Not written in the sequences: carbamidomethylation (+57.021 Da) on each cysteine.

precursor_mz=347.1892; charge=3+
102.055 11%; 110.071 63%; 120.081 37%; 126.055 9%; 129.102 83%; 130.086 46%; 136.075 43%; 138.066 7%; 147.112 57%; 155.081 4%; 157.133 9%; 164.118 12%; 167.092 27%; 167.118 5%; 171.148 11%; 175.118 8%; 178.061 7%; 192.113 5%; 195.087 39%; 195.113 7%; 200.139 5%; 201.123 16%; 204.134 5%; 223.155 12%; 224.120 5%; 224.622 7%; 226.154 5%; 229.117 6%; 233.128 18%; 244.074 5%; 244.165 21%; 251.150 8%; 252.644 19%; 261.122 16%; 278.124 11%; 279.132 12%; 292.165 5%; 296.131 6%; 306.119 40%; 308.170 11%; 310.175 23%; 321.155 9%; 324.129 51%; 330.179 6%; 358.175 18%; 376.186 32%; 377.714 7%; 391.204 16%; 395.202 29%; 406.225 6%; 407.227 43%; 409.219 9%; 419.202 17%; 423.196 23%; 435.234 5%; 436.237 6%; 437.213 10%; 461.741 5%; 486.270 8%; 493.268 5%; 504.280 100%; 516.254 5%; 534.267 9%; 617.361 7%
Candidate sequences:
  VEGHIPPYK | 0.99
Calculated mass: 1038.5498 Da
Precursor error: -3.9 ppm
Taxon: Salmo salar
Measured neutral mass: 1038.546 Da
Ions assigned:
102.055 11% E immonium; 110.071 63% H immonium; 120.081 37% unknown; 126.055 9% unknown; 129.102 83% y1-H2O; 130.086 46% y1-NH3; 136.075 43% Y immonium; 138.066 7% unknown; 147.112 57% y1; 155.081 4% unknown; 157.133 9% unknown; 164.118 12% unknown; 167.092 27% int GH-CO; 167.118 5% int PP-CO; 171.148 11% unknown; 175.118 8% unknown; 178.061 7% unknown; 192.113 5% unknown; 195.087 39% int GH; 195.113 7% int PP; 200.139 5% unknown; 201.123 16% a2; 204.134 5% unknown; 223.155 12% int HI-CO; 224.120 5% unknown; 224.622 7% unknown; 226.154 5% unknown; 229.117 6% b2; 233.128 18% int PY-CO; 244.074 5% unknown; 244.165 21% unknown; 251.150 8% int HI; 252.644 19% y4++; 261.122 16% int PY; 278.124 11% unknown; 279.132 12% unknown; 292.165 5% y2-H2O; 296.131 6% unknown; 306.119 40% int EGH-H2O; 308.170 11% int GHI; 310.175 23% y2; 321.155 9% unknown; 324.129 51% int EGH; 330.179 6% unknown; 358.175 18% int PPY; 376.186 32% unknown; 377.714 7% y6++; 391.204 16% unknown; 395.202 29% a4; 406.225 6% y7++; 407.227 43% y3; 409.219 9% unknown; 419.202 17% unknown; 423.196 23% b4; 435.234 5% unknown; 436.237 6% unknown; 437.213 10% int EGHI; 461.741 5% y8-H2O++; 486.270 8% y4-H2O; 493.268 5% unknown; 504.280 100% y4; 516.254 5% unknown; 534.267 9% unknown; 617.361 7% y5

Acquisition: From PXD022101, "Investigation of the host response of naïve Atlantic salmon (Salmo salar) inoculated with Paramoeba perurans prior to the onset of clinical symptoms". The sample is from Salmo salar. Protease used: trypsin. How were the spectra acquired? On Q Exactive, using HCD.